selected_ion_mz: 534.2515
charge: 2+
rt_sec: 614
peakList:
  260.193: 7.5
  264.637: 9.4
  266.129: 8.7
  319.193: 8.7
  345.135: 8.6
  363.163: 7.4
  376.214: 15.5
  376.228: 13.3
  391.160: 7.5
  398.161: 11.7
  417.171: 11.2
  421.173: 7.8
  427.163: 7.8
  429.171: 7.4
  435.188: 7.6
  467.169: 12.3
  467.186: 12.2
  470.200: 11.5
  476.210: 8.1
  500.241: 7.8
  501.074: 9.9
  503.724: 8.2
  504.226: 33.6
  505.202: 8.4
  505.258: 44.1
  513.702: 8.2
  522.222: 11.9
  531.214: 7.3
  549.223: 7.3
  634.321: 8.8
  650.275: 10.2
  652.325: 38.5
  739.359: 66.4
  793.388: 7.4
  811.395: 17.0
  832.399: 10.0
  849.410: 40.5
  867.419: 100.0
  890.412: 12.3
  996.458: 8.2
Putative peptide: AEGASFEGTAK
Conf.: 0.99
Mods: none; Theoretical neutral mass: 1066.4931 Da; Precursor mass error: -4.4 ppm; Cleavages seen: 7 of 10; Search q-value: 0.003
Fragment assignments: 319.193: y3 +TAK; 376.214: y4 +G; 505.258: y5 +E; 652.325: y6 +F; 739.359: y7 +S; 867.419: y9 +GA; 996.458: y10 +E; 634.321: y6-H2O; 849.410: y9-H2O; 398.161: b5-H2O; 363.163: internal GASF; 435.188: internal ASFE

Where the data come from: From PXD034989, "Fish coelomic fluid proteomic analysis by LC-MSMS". Peptides were produced with trypsin as the protease. Instrument used: timsTOF Pro.